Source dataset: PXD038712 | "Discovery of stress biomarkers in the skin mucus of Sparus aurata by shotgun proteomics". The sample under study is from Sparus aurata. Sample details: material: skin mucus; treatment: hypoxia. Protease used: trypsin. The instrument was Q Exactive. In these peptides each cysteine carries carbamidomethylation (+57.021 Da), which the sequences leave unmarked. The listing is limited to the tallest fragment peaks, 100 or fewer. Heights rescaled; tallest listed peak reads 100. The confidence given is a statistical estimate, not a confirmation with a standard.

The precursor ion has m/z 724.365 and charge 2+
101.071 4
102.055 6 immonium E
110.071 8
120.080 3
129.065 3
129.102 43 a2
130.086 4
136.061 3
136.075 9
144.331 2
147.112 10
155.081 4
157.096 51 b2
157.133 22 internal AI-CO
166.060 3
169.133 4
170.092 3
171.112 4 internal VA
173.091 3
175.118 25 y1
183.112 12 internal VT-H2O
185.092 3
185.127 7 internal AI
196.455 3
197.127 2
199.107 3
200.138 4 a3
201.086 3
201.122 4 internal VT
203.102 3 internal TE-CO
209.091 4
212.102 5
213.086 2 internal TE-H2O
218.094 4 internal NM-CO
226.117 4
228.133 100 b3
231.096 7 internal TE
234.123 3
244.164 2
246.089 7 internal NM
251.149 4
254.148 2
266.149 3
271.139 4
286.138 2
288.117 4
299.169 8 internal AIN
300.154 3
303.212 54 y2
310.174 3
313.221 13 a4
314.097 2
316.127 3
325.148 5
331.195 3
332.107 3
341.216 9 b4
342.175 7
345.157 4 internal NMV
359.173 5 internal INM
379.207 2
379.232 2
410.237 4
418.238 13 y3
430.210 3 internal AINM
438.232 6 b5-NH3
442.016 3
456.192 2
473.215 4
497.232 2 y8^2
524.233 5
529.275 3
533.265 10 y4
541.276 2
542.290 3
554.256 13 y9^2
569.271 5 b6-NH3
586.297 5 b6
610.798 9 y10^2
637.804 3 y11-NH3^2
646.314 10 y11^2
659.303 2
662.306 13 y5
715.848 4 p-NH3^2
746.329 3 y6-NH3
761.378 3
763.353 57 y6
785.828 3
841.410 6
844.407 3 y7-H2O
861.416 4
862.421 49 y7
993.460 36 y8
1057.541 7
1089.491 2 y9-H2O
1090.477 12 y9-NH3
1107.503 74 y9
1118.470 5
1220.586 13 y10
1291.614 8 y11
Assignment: GVAINMVTEDDKR (prob. 99%)
Bonds covered: 11 of 12; From protein: RNA helicase (LOC115589498, A0A671XIM0); Residues: 375-387; Species: Sparus aurata; Measured neutral mass: 1446.715 Da; Order not shown by the fragments: G1-V2